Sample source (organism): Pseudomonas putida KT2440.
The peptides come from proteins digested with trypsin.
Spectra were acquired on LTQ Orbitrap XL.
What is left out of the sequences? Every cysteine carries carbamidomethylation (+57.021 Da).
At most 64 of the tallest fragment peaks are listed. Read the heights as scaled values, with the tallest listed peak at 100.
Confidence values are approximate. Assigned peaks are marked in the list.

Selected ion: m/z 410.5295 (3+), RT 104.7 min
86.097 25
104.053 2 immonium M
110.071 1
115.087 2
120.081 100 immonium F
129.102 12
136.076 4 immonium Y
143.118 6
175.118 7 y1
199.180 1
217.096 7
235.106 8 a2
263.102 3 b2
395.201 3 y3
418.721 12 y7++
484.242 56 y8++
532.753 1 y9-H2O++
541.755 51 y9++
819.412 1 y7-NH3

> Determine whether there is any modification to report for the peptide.
Nope.

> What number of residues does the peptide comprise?
Length: 10 residues.

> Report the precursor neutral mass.
1228.567 Da, calculated as (m/z − 1.00728) × 3.

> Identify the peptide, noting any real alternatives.
FDMGRVEGYR (0.99)